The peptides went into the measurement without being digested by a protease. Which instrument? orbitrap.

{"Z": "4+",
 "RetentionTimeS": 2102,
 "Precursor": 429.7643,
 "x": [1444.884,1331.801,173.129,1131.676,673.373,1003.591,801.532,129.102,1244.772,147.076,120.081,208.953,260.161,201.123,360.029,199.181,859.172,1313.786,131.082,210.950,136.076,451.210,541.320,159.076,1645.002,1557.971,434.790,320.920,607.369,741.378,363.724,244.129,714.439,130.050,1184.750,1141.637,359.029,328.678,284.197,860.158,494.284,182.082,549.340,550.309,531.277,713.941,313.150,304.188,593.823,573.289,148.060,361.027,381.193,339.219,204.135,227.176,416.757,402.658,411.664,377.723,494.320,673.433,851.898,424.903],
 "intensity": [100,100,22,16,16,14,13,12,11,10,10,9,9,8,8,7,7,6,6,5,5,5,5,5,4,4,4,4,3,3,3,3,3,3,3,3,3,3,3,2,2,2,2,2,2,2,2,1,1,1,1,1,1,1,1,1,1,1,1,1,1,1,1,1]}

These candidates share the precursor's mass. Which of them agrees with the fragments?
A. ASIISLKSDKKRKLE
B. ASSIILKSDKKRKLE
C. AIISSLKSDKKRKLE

Choose A, ASIISLKSDKKRKLE.

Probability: 99%
What each peak is:
m/z 1444.884: y12+
m/z 1331.801: y11+
m/z 173.129: int(SI-CO)
m/z 1131.676: y9+
m/z 1003.591: y8+
m/z 801.532: y6+
m/z 1244.772: y10+
m/z 201.123: int(SI)
m/z 199.181: int(II-CO)
m/z 1313.786: y11-H2O+
m/z 131.082: a2+
m/z 159.076: b2+
m/z 1645.002: y14+
m/z 1557.971: y13+
m/z 244.129: int(DK)
m/z 714.439: y12-NH3++
m/z 130.050: y1-H2O+
m/z 713.941: y12-H2O++
m/z 148.060: y1+
m/z 227.176: int(II)
m/z 673.433: y5+